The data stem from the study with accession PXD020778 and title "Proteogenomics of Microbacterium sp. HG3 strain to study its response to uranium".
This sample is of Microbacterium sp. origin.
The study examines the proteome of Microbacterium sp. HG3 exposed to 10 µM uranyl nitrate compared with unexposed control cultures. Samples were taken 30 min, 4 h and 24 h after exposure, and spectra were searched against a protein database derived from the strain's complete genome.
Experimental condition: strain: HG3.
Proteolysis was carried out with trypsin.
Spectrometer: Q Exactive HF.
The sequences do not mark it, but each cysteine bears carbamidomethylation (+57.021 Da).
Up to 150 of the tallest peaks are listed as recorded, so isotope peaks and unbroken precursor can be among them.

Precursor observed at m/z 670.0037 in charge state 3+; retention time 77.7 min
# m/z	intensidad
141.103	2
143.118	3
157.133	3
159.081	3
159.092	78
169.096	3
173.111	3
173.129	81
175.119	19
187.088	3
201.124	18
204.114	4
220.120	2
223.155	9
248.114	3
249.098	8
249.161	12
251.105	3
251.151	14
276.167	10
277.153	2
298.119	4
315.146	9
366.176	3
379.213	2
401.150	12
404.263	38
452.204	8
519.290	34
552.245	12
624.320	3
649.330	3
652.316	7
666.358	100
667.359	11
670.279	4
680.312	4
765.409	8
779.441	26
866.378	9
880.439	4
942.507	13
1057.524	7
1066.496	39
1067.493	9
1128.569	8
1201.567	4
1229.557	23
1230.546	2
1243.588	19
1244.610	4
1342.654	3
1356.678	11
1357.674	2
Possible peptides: {"SLWQHLDADYIFDKTR": "99%"}
Monoisotopic mass: 2006.9850 Da; Precursor mass error: +2.1 ppm; Share of listed intensity explained: 87%; Backbone bonds with an ion: 12 of 15; Precursor neutral mass: 2006.989 Da; Residues whose order the peaks leave open: S1-L2, W3-H5
Labelled peaks: imm. W at 159.092 | a2 at 173.129 | y1 at 175.119 | b2 at 201.124 | internal HL-CO at 223.155 | internal YI-CO at 249.161 | internal HL at 251.151 | y2 at 276.167 | internal YI at 277.153 | internal WQ at 315.146 | internal HLD at 366.176 | y3 at 404.263 | internal WQH at 452.204 | y4 at 519.290 | y5-NH3 at 649.330 | b5 at 652.316 | y5 at 666.358 | y5 13C at 667.359 | b6 at 765.409 | y6 at 779.441 | b7 at 880.439 | y7 at 942.507 | y8 at 1057.524 | b9 at 1066.496 | b9 13C at 1067.493 | y9 at 1128.569 | a10 at 1201.567 | b10 at 1229.557 | y10 at 1243.588 | b11 at 1342.654 | y11 at 1356.678 | y11 13C at 1357.674